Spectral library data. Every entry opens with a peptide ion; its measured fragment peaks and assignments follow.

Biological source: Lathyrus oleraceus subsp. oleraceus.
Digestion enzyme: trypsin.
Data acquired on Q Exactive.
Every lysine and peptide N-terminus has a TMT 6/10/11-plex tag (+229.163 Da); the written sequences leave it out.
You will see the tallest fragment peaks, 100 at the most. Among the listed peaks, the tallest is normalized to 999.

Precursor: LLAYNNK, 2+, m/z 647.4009
112.087	10	?
136.076	36	Y immonium
158.092	12	?
169.133	30	?
173.150	49	?
175.119	58	?
175.156	16	?
186.153	50	?
188.160	56	?
229.167	28	?
229.186	11	?
230.170	961	cleaved tag
245.128	13	?
253.244	999	?
255.257	852	?
257.264	671	?
259.264	338	?
301.243	43	?
313.244	28	?
315.259	235	a1
329.239	60	?
342.251	17	?
342.270	18	?
343.254	361	b1
351.311	23	?
354.213	31	?
359.171	18	?
371.240	28	?
376.276	100	y1
428.343	36	a2
442.322	42	?
456.338	284	b2
473.292	17	y2-NH3
490.319	110	y2
499.382	21	a3
527.376	242	b3
570.306	15	?
577.394	13	?
587.337	25	y3-NH3
604.362	115	y3
615.328	11	?
616.375	14	?
624.888	11	?
626.363	20	?
630.344	10	?
662.446	25	a4
690.438	66	b4
719.341	30	?
750.398	18	y4-NH3
767.426	110	y4
794.924	12	?
804.487	49	b5
805.477	17	?
821.435	20	y5-NH3
838.462	125	y5
853.143	12	?
891.843	15	?
902.509	19	?
918.523	13	b6
919.512	41	?
936.529	22	?
951.544	126	y6
1064.634	23	?
1121.647	39	?
1135.665	30	?
1136.671	107	?
1138.679	126	?
1293.800	166	prec
How sure: confident, 99%

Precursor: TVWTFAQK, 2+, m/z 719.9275
110.072	31	?
120.081	40	F immonium
173.150	60	?
175.119	16	?
175.156	24	?
186.153	49	?
188.160	34	?
221.129	19	?
229.167	17	?
230.170	627	cleaved tag
235.119	10	?
248.181	78	?
249.123	21	?
253.248	999	?
255.251	782	?
257.260	543	?
259.197	20	?
259.266	432	?
273.212	17	?
286.155	21	?
287.192	85	?
288.134	12	?
301.208	11	?
301.243	10	?
303.223	140	a1
311.239	10	?
313.207	42	?
317.176	57	?
330.215	10	?
330.234	13	?
331.218	357	b1
332.191	11	?
344.213	11	?
345.198	12	?
351.312	38	?
358.265	25	y1-H2O
376.276	195	y1
384.281	14	?
386.260	31	?
387.204	15	internal-VWT
402.219	20	?
402.291	134	a2
412.276	45	b2-H2O
417.193	16	internal-WTF-H2O
420.256	15	?
429.305	13	?
430.286	277	b2
435.201	11	internal-WTF
457.297	16	?
486.324	12	y2-H2O
487.307	61	y2-NH3
504.334	115	y2
506.239	11	internal-WTFA
515.303	53	?
567.325	12	?
572.377	10	?
575.372	155	y3
588.370	77	a3
616.365	150	b3
634.374	22	?
659.351	16	?
662.371	49	?
673.385	30	?
689.418	27	a4
699.402	48	b4-H2O
717.412	139	b4
722.440	140	y4
793.407	11	?
805.479	15	y5-H2O
818.476	12	?
823.488	160	y5
836.488	40	a5
846.472	36	b5-H2O
864.480	90	b5
935.521	58	b6
952.543	13	?
1009.567	106	y6
1063.584	21	b7
1081.589	10	?
1108.636	42	y7
1209.684	19	?
1280.720	19	?
1281.717	53	?
1283.727	96	?
1284.597	10	?
1394.824	31	?
1438.845	218	prec
How sure: confident, 99%

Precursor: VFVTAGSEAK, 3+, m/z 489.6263
110.071	69	?
117.066	30	?
120.081	53	F immonium
145.097	36	internal-TA-CO
153.066	20	?
154.050	21	?
155.081	51	internal-TA-H2O
171.076	45	?
173.092	53	internal-TA
173.150	32	?
175.119	17	?
175.156	11	?
183.077	29	?
183.113	16	?
186.153	26	?
188.160	20	?
189.087	66	internal-SE-CO
198.087	33	internal-AGS-H2O
199.071	61	internal-SE-H2O
216.098	12	internal-AGS
217.082	42	internal-SE
219.149	12	?
224.160	20	y2^2
228.098	42	?
229.167	17	?
230.113	14	internal-TAG
230.170	541	cleaved tag
247.196	14	?
248.181	20	?
253.093	37	?
253.247	591	?
255.252	523	?
256.093	50	?
257.260	405	?
259.266	251	?
289.114	40	?
299.134	20	?
301.244	217	a1
313.244	10	?
315.712	15	?
323.192	11	y4-H2O^2
328.254	22	?
329.238	518	b1
331.254	17	?
351.311	14	?
351.702	20	y5-H2O^2
359.249	13	y1-NH3
365.229	27	?
375.272	18	?
376.275	609	y1
377.237	15	?
386.259	14	?
400.274	12	?
432.318	10	?
446.310	16	?
447.313	837	y2
457.297	13	?
475.303	22	?
476.307	999	b2
547.380	106	a3
558.344	113	y3-H2O
574.371	11	?
575.375	466	b3
576.355	126	y3
632.393	90	?
632.440	15	?
648.429	28	a4
658.412	611	b4-H2O
663.387	67	y4
675.425	12	?
676.422	338	b4
701.453	58	?
702.399	38	y5-H2O
719.465	20	a5
720.407	94	y5
729.447	47	b5-H2O
747.457	82	b5
773.436	12	y6-H2O
791.446	17	y6
804.480	95	b6
863.520	11	a7
873.500	39	b7-H2O
891.514	14	b7
1102.766	10	?
1176.850	14	?
1341.503	13	?
How sure: confident, 99%

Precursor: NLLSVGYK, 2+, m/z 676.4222
136.076	12	Y immonium
173.150	37	?
175.156	15	?
186.153	55	?
188.160	33	?
222.157	15	?
230.170	459	cleaved tag
247.196	20	?
253.246	999	?
255.250	746	?
257.260	497	?
259.266	306	?
273.212	15	?
316.218	104	a1
331.252	12	?
344.213	486	b1
345.197	18	?
351.312	37	?
376.275	188	y1
385.220	12	?
405.544	11	?
429.302	202	a2
441.245	18	?
441.311	21	?
457.267	20	?
457.298	343	b2
457.330	19	?
531.714	12	?
533.761	10	?
539.338	85	y2
542.386	40	a3
553.354	26	b3-NH3
570.381	238	b3
579.855	11	?
596.360	290	y3
627.396	13	?
629.417	30	a4
639.403	61	b4-H2O
640.394	21	?
657.413	213	b4
662.550	12	?
667.908	28	prec-NH3^2
695.432	87	y4
728.488	43	a5
738.471	40	b5-H2O
756.482	46	b5
782.461	219	y5
813.502	95	b6
895.544	126	y6
976.561	18	b7
1008.630	45	y7
1179.706	22	?
1194.715	109	?
1196.714	115	?
1351.835	365	prec
How sure: confident, 99%

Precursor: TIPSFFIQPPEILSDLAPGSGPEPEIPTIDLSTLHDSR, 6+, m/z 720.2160
110.072	55	H immonium
115.087	36	?
120.081	999	F immonium
133.086	36	?
136.076	56	?
171.114	141	internal-PT-CO
175.119	80	y1
181.097	175	internal-PT-H2O
187.144	84	internal-TI-CO
195.113	42	internal-PP
197.128	41	internal-TI-H2O
199.108	407	internal-PT
201.123	77	internal-LS
215.139	43	internal-TI
224.103	51	internal-PGS-H2O
227.102	768	internal-PE
229.118	65	internal-DL
230.170	133	cleaved tag
233.165	44	?
242.113	74	internal-PGS
253.093	74	internal-HD
253.249	128	?
255.255	154	?
259.265	84	?
262.151	451	y2
277.118	39	?
281.124	68	?
284.124	71	internal-GPE
294.182	55	internal-IPT-H2O
298.139	42	?
303.224	35	a1
306.145	39	internal-PPE-H2O
309.155	132	?
312.192	67	internal-IPT
324.155	294	internal-PPE
331.218	166	b1
340.186	180	internal-PEI
360.153	34	y3-NH3
376.276	91	?
377.177	82	y3
400.276	43	?
409.244	182	?
416.307	72	a2
426.292	39	b2-H2O
427.219	199	internal-PTID
435.185	35	?
437.238	197	internal-PPEI
444.302	520	b2
447.313	66	?
452.238	49	y12^3
479.227	48	internal-PSFF
489.358	46	?
497.237	43	?
507.219	63	?
512.308	35	?
514.237	99	y4
522.294	38	?
522.329	54	?
525.230	234	internal-PGSGPE
529.318	114	?
540.302	36	internal-PEILS
547.287	42	?
550.324	107	internal-PPEIL
557.351	65	?
595.284	38	?
597.262	55	?
610.376	157	b4-H2O
627.321	90	y5
628.385	217	b4
641.880	36	?
670.433	88	?
677.851	74	y12^2
728.370	140	y6
733.318	45	?
747.461	181	a5
751.326	145	?
752.383	226	?
757.448	39	b5-H2O
763.936	80	?
769.501	115	?
775.456	551	b5
807.427	36	?
815.400	288	y7
864.406	37	?
894.527	142	a6
922.524	549	b6
928.485	188	y8
936.500	73	?
1035.613	118	b7
1043.511	233	y9
1156.598	86	y10
1163.662	283	b8
1257.641	53	y11
1354.699	227	y12
1358.400	35	?
1510.858	217	?
1694.688	40	?
2203.022	38	?
2757.313	40	?
5000.000	67	?
How sure: confident, 99%

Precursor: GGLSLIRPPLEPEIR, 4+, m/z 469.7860
112.087	110	R-NH3 immonium
115.087	77	?
116.070	45	?
157.108	57	y1-H2O
158.092	124	y1-NH3
173.128	129	internal-LS-CO
175.119	407	y1
181.097	30	?
183.149	68	internal-PL-CO
185.103	48	?
195.113	23	internal-PP
197.128	47	?
199.108	139	internal-EP-CO
199.180	30	?
201.123	36	internal-LS
209.092	36	internal-EP-H2O
211.144	66	internal-PL
215.139	66	?
227.103	203	internal-EP
230.170	111	cleaved tag
249.665	29	?
253.166	323	?
253.248	176	?
255.256	202	?
257.262	176	?
259.197	35	a1
259.267	166	?
270.192	116	y2-H2O
271.176	141	y2-NH3
280.202	56	?
282.156	43	?
287.192	104	b1
288.203	773	y2
308.197	37	internal-PPL
311.218	61	?
316.218	153	a2
338.135	42	?
340.186	84	internal-PLE
344.213	634	b2
382.208	33	?
383.276	145	internal-LIR
399.235	57	y3-H2O
409.244	43	?
417.245	238	y3
429.302	383	a3
436.303	37	?
437.239	102	internal-PPLE
455.333	35	?
457.297	543	b3
463.300	26	?
497.271	102	y4-NH3
514.298	999	y4
516.335	111	a4
526.319	255	b4-H2O
544.329	450	b4
549.387	62	?
565.344	28	?
567.362	39	?
577.383	44	?
593.341	38	?
611.407	53	?
625.330	89	y5-H2O
629.418	80	a5
639.402	51	b5-H2O
643.340	56	y5
657.413	248	b5
662.473	29	?
678.429	75	?
706.424	84	?
749.502	29	?
756.423	24	y6
770.497	63	b6
771.523	29	?
787.522	80	?
791.513	31	?
819.507	30	?
853.476	86	y7
898.603	111	a7
904.521	43	?
908.588	364	b7-H2O
909.572	78	b7-NH3
926.595	962	b7
932.518	98	y8-H2O
950.529	209	y8
1006.625	41	b8-NH3
1023.651	152	b8
1045.597	33	?
1048.670	79	?
1051.680	42	?
1106.633	39	y9
1177.711	39	?
1179.718	37	?
1187.781	61	?
1205.792	921	a10
1219.716	146	y10
1233.787	135	b10
1332.800	63	y11
1334.835	139	a11
1362.827	41	b11
1419.832	22	y12
How sure: confident, 99%